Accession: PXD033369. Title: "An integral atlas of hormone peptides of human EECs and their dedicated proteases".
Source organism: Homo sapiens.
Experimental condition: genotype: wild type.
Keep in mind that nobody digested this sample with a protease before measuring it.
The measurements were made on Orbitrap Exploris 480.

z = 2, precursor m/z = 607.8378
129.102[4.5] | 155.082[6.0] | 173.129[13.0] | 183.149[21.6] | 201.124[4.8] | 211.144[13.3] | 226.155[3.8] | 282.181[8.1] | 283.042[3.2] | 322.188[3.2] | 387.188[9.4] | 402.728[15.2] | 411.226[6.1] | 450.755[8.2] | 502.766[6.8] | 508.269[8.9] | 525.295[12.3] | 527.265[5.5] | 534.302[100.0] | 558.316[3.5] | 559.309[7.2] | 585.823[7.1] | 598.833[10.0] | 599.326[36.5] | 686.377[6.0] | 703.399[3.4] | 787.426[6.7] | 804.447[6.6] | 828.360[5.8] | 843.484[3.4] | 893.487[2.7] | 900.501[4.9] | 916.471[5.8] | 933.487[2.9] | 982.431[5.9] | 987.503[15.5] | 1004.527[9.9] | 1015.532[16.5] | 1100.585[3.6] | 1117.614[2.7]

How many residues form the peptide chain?
Residues: 11.

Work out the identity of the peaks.
ion	m/z
a2+	183.149
b2+	211.144
b3+	282.181
y2+	322.188
y7++	402.728
b4+	411.226
y9++	502.766
b10++	525.295
y4-NH3+	558.316
y10++	559.309
p-H2O++	598.833
p-NH3++	599.326
y6-NH3+	686.377
y6+	703.399
y7-NH3+	787.426
y7+	804.447
b9+	893.487
y8-NH3+	916.471
y8+	933.487
y9-NH3+	987.503
y9+	1004.527
y10-NH3+	1100.585
y10+	1117.614

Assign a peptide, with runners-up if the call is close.
PLAETGAPRRF
Reliability: 99%
Alternative assignments: -

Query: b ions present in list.
b2, b3, b4, b9 and b10.

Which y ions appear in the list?
y2, y6, y7, y8, y9 and y10.